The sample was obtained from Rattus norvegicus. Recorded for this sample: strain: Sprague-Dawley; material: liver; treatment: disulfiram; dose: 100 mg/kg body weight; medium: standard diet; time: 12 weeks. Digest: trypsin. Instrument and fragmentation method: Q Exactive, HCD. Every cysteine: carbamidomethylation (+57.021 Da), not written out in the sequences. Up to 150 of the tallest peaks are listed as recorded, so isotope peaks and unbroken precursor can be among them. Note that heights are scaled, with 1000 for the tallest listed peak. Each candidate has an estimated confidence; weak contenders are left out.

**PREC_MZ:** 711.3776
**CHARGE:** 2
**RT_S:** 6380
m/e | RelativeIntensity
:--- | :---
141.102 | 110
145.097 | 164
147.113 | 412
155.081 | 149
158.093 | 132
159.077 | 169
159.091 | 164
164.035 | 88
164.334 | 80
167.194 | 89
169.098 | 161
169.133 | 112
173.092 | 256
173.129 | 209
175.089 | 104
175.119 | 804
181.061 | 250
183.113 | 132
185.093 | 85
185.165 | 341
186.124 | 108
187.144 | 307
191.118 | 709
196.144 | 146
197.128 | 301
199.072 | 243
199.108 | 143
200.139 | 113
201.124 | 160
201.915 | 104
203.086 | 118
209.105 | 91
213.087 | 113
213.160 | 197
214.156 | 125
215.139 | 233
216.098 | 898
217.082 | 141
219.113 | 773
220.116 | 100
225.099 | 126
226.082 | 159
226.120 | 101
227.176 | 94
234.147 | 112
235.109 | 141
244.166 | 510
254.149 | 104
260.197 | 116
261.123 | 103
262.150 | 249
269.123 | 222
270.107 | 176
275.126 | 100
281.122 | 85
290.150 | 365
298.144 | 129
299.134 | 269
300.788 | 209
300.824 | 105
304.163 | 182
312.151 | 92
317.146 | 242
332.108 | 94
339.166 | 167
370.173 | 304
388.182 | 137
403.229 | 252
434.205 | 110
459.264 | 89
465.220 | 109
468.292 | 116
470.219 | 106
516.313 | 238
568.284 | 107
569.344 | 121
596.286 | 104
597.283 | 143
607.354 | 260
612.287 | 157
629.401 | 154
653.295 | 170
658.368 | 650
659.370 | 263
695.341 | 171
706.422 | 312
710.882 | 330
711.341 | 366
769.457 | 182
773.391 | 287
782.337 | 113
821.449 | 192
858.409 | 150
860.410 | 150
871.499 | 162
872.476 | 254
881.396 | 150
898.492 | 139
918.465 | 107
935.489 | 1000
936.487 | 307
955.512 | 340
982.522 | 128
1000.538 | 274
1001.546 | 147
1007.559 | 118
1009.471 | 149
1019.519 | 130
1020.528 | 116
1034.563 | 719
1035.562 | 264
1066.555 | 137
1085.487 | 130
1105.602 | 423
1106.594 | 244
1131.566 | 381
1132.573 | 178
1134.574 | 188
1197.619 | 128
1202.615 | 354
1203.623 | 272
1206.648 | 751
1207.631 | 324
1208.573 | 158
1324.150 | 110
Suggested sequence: SQTAVNDVFTALR
How sure: fairly high
Chemical formula: C61H100N18O21 | Monoisotopic mass: 1420.7310 Da | Precursor error: +6.8 ppm | Share of listed intensity explained: 27% | Backbone bonds with an ion: 8 of 12 | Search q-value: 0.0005 | Organism: Rattus norvegicus | Observed mass: 1420.741 Da | Stretches of unproven order: S1-Q2, F9-L12
Peak annotations: y8 = 935.49, b2 = 216.10, y1 = 175.12, y11 = 1206.65, y9 = 1034.56, y10 = 1105.60, y6 = 706.42, y8 isotope = 936.49, b4-H2O = 370.17, b3-H2O = 299.13, y9 isotope = 1035.56, y5 = 607.35, b2-NH3 = 199.07, b3 = 317.15, y7 = 821.45, b4 = 388.18, y1-NH3 = 158.09, y8-NH3 = 918.47